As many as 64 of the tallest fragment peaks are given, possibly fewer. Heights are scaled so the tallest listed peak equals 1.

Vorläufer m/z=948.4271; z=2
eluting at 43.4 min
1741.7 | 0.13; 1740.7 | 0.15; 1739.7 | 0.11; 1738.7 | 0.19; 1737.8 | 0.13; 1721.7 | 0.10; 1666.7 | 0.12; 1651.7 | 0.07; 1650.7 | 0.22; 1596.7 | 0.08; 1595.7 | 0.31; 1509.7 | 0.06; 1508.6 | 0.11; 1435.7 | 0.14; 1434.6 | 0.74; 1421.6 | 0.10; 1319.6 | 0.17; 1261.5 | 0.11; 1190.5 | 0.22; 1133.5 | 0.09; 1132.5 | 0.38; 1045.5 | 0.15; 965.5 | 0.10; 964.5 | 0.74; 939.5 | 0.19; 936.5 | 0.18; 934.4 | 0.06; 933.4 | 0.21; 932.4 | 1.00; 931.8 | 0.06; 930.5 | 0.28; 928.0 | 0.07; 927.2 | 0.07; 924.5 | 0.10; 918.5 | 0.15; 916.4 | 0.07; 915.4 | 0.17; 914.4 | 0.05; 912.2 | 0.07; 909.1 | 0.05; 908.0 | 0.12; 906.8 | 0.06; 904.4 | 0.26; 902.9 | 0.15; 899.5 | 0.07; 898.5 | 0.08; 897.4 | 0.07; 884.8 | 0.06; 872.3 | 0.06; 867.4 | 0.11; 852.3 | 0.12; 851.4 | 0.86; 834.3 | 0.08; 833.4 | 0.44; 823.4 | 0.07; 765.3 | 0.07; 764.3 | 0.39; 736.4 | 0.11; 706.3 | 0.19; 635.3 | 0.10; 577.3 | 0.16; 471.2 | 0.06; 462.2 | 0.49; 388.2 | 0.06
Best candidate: [+229.1629]-ASSC[+57.0215]ESIPEEDSEAR (secure, 99%)
Mods: a TMT 6/10/11-plex tag on the N-terminus and carbamidomethylation on C4; Chemical formula: C72[13C]4H123N20[15N]O33S; Protein match: A-kinase anchor protein SPHKAP (Sphkap, Q6NSW3); Taxon: Mus musculus; Precursor neutral mass: 1894.840 Da
Annotated peaks: [(388.2, "b2"), (462.2, "y4"), (577.3, "y5"), (635.3, "b4"), (706.3, "y6"), (736.4, "a5"), (764.3, "b5"), (765.3, "b5 13C"), (823.4, "a6"), (833.4, "b6-H2O"), (851.4, "b6"), (852.3, "b6 13C"), (914.4, "y8-H2O"), (915.4, "y8-NH3"), (916.4, "y8-NH3 13C"), (932.4, "y8"), (933.4, "y8 13C"), (936.5, "a7"), (939.5, "precursor-H2O++"), (964.5, "b7"), (965.5, "b7 13C"), (1045.5, "y9"), (1132.5, "y10"), (1133.5, "y10 13C"), (1190.5, "b9"), (1261.5, "y11"), (1319.6, "b10"), (1421.6, "y12"), (1434.6, "b11"), (1435.7, "b11 13C"), (1508.6, "y13"), (1509.7, "y13 13C"), (1595.7, "y14"), (1596.7, "y14 13C"), (1650.7, "b13"), (1651.7, "b13 13C"), (1721.7, "b14")]

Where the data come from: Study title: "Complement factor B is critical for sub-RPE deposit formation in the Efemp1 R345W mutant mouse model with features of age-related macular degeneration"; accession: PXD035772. Source species: Mus musculus. The study tests whether alternative complement pathway factor B (Cfb) is needed for sub-RPE deposit formation in Efemp1 R345W knock-in mice, a model with features of age-related macular degeneration. Eye proteomes from aged mice of different genotypes were compared by TMT11 multiplexed quantitative proteomics. All runs are fractions of one pooled labelled sample. Digest: trypsin. Instrument and fragmentation method: Orbitrap Fusion Lumos, CID. Fragments were measured at unit resolution, so match them within 0.5 m/z.